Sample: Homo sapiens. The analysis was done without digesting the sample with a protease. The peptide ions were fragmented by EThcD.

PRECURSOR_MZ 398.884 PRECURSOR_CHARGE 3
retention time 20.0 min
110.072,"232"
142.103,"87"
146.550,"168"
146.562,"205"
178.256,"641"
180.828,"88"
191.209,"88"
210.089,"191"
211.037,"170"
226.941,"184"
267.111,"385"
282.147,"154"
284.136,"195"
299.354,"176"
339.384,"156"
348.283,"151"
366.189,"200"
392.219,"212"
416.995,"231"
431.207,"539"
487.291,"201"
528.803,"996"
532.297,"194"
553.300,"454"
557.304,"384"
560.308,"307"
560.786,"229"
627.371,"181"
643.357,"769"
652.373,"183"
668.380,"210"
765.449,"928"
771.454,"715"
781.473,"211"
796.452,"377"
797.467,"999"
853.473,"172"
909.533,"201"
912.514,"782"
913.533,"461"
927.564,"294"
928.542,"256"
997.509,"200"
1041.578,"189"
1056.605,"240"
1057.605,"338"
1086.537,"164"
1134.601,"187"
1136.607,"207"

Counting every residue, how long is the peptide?
9 residues.

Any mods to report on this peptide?
The answer is no.

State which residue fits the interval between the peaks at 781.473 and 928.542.
The residue mass of phenylalanine (F) is 147.068, which matches the gap of 147.069.

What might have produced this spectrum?
HEFIVKREH
ID confidence: near certain

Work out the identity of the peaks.
528.803 c8 2+; 765.449 z6; 912.514 z7; 643.357 c5; 771.454 c6; 431.207 c3; 913.533 z7+H; 553.300 z4; 267.111 b2; 1057.605 y8; 927.564 c7; 928.542 y7; 1056.605 c8; 110.072 imm. H; 781.473 y6; 668.380 y5; 284.136 c2; 1041.578 z8; 652.373 z5

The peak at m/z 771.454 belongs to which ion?
Peak at m/z 771.454, assigned c6: the first 6 residues (HEFIVK), charge 1+.

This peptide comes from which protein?
Elongin-C (ELOC, Q15369), residues 27 to 35.

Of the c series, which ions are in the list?
c2, c3, c5, c6, c7 and c8.